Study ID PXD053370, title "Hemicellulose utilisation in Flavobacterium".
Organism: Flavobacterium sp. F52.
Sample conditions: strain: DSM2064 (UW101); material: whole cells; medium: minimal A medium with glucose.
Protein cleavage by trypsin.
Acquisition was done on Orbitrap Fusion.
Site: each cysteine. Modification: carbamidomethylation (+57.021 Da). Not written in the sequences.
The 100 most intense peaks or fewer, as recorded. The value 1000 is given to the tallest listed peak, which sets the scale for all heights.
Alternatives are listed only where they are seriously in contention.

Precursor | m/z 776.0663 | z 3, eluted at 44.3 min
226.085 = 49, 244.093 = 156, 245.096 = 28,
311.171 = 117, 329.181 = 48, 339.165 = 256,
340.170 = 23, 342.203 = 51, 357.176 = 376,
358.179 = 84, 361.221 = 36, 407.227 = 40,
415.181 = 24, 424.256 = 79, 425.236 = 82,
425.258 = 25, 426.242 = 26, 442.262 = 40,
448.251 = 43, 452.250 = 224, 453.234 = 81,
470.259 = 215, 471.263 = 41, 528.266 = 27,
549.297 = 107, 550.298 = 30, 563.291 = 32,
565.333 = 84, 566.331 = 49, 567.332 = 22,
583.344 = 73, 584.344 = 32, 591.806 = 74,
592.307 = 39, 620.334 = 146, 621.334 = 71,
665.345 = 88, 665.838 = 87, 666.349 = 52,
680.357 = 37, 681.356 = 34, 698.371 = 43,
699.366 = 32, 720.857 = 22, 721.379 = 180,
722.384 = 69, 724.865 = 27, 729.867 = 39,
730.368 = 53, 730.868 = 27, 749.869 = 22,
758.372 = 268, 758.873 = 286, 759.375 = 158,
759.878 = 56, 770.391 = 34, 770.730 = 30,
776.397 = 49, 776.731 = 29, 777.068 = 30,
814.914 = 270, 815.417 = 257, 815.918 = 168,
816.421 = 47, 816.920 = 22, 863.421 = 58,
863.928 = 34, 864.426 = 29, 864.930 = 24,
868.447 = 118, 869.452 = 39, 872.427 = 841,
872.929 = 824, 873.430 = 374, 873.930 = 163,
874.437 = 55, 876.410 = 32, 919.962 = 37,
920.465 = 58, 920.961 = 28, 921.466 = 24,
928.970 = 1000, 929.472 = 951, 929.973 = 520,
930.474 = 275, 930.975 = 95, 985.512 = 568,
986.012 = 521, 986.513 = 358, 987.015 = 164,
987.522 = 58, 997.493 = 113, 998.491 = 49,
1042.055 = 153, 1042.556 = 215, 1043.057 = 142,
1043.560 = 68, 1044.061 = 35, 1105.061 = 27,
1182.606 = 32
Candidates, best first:
- ENLLIDLGEFGKEFTATSSVR - high
PTMs: none
Chemical formula: C103H164N26O35
Error: -3.5 ppm
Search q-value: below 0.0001
Residues the ladder does not order: E1-N2, G8-F10, S19-R21
Peak labels: 226.085 is b2-H2O, 244.093 is b2, 245.096 is b2 13C, 329.181 is a3, 339.165 is b3-H2O, 340.170 is b3-H2O 13C, 342.203 is internal-LID, 357.176 is b3, 358.179 is b3 13C, 361.221 is y3, 415.181 is internal-DLGE, 442.262 is a4, 448.251 is y4, 452.250 is b4-H2O, 453.234 is b4-NH3, 470.259 is b4, 471.263 is b4 13C, 549.297 is y5, 550.298 is y5 13C, 563.291 is y10²⁺, 565.333 is b5-H2O, 583.344 is b5, 584.344 is b5 13C, 591.806 is y11²⁺, 592.307 is y11²⁺ 13C, 620.334 is y6, 621.334 is y6 13C, 665.345 is b12²⁺, 680.357 is b6-H2O, 698.371 is b6, 720.857 is y13-H2O²⁺, 721.379 is y7, 722.384 is y7 13C, 729.867 is b13²⁺, 730.368 is b13²⁺ 13C, 730.868 is b13²⁺ 13C2, 749.869 is y14-NH3²⁺, 758.372 is y14²⁺, 758.873 is y14²⁺ 13C, 759.375 is y14²⁺ 13C2, 759.878 is y14²⁺ 13C3, 770.391 is prec-NH3³⁺, 770.730 is prec-NH3³⁺ 13C, 814.914 is y15²⁺, 815.417 is y15²⁺ 13C, 815.918 is y15²⁺ 13C2, 816.421 is y15²⁺ 13C3, 863.421 is y16-H2O²⁺, 863.928 is y16-H2O²⁺ 13C, 864.426 is y16-H2O²⁺ 13C2, 864.930 is y16-H2O²⁺ 13C3, 868.447 is y8, 869.452 is y8 13C, 872.427 is y16²⁺, 872.929 is y16²⁺ 13C, 873.430 is y16²⁺ 13C2, 873.930 is y16²⁺ 13C3, 919.962 is y17-H2O²⁺, 920.465 is y17-NH3²⁺, 920.961 is y17-NH3²⁺ 13C, 921.466 is y17-NH3²⁺ 13C2, 928.970 is y17²⁺, 929.472 is y17²⁺ 13C, 929.973 is y17²⁺ 13C2, 930.474 is y17²⁺ 13C3, 985.512 is y18²⁺, 986.012 is y18²⁺ 13C, 986.513 is y18²⁺ 13C2, 987.015 is y18²⁺ 13C3, 997.493 is y9, 998.491 is y9 13C, 1042.055 is y19²⁺, 1042.556 is y19²⁺ 13C, 1043.057 is y19²⁺ 13C2, 1043.560 is y19²⁺ 13C3, 1182.606 is y11